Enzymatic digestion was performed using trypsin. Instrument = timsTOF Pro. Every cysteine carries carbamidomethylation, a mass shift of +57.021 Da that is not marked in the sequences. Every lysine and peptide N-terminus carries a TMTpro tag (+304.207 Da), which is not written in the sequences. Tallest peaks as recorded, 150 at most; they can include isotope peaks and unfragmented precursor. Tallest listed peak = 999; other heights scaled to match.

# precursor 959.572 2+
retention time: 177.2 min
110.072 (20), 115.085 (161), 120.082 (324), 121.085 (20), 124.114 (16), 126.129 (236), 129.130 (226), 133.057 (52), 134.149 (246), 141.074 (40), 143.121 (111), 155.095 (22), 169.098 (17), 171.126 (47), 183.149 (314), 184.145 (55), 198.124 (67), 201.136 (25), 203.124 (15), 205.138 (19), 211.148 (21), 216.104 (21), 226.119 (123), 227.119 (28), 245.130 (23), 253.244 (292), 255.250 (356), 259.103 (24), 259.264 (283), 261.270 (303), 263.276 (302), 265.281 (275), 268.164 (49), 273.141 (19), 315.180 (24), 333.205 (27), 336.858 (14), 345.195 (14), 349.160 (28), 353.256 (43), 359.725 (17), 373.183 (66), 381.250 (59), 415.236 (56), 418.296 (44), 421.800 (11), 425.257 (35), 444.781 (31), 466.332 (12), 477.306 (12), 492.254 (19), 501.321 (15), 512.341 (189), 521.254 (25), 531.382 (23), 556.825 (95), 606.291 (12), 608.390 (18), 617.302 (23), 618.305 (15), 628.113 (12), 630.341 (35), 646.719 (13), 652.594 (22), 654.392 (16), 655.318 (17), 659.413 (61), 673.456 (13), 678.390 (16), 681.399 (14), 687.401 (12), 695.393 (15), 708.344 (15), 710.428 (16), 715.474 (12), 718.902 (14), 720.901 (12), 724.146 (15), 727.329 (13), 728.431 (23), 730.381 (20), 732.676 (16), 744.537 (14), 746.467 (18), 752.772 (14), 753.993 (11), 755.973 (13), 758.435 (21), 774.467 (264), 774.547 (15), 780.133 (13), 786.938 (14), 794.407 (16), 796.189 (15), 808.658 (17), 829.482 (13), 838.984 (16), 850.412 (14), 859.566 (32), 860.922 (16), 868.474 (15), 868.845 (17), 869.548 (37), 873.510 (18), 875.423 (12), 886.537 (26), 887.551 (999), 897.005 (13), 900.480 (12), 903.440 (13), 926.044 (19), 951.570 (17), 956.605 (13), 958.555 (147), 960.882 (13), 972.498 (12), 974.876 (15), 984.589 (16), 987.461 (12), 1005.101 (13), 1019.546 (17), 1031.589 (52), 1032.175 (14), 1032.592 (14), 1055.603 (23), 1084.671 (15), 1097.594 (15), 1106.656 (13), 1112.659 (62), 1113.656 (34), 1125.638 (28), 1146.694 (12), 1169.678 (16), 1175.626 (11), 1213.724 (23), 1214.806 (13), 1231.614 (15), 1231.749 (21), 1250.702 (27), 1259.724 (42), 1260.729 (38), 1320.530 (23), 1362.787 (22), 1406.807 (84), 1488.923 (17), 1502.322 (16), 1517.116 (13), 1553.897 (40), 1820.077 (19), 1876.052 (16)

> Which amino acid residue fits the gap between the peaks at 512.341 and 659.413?
The spacing of 147.072 matches phenylalanine (F), whose residue mass is 147.068.

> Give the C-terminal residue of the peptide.
Leucine or isoleucine, written L/I.

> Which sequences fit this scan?
1. IINELPQFFPLGLI - 99%

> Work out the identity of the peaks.
120.082 = Imm-F | 121.085 = Imm-F isotope | 126.129 = reporter | 129.130 = reporter | 134.149 = reporter | 268.164 = internal PLG | 373.183 = internal PQF | 381.250 = internal PLGL | 415.236 = internal FPLG | 418.296 = b1 | 512.341 = y5 | 531.382 = b2 | 617.302 = internal PQFFP | 618.305 = internal PQFFP isotope | 659.413 = y6 | 746.467 = a4 | 774.467 = b4 | 869.548 = b5-H2O | 887.551 = b5 | 956.605 = a6 | 984.589 = b6 | 1031.589 = y9 | 1032.592 = y9 isotope | 1084.671 = a7 | 1112.659 = b7 | 1113.656 = b7 isotope | 1259.724 = b8 | 1260.729 = b8 isotope | 1406.807 = b9

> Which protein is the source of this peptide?
Replication protein A 14 kDa subunit (Rpa3, G3HJH9), residues 105 to 118.

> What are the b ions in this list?
b1, b2, b4, b5, b6, b7, b8 and b9.